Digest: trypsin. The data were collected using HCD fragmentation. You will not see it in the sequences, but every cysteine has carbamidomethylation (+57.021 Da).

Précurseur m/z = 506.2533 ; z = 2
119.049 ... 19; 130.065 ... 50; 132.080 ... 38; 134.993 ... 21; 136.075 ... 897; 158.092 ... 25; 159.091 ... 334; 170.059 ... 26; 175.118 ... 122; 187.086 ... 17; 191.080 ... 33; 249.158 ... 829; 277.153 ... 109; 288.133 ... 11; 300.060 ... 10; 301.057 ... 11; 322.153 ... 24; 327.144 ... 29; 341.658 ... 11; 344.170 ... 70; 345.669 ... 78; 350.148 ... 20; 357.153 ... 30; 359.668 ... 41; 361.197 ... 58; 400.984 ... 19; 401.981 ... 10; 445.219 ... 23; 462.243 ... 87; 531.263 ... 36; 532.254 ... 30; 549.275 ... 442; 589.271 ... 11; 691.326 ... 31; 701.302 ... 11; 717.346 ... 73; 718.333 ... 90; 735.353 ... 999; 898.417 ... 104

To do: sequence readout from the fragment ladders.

A neutral mass of 1010.492 Da follows from the precursor at m/z 506.2533 with charge 2+.

Start at 19.018 (water plus a proton) and follow the y series from the C-terminus:
y1 175.118: +156.100 = R
y2 361.197: +186.079 = W
y3 462.243: +101.046 = T
y4 549.275: +87.032 = S
y5 735.353: +186.078 = W
y6 898.417: +163.064 = Y
End of the y ladder to MH+: 113.08 = L/I

Sequence matched: LYWSTWR (theoretical mass 1010.497 Da). The ladders do not distinguish L from I.

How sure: firm, 99%
Labelled peaks: 136.075 (imm Y); 158.092 (y1-NH3+); 159.091 (imm W); 175.118 (y1+); 249.158 (a2+); 277.153 (b2+); 288.133 (internal-TW); 322.153 (internal-YW-CO); 344.170 (y2-NH3+); 350.148 (internal-YW); 359.668 (y5-NH3++); 361.197 (y2+); 445.219 (b3-H2O+); 462.243 (y3+); 531.263 (y4-H2O+); 532.254 (b4-H2O+); 549.275 (y4+); 717.346 (y5-H2O+); 718.333 (y5-NH3+); 735.353 (y5+); 898.417 (y6+)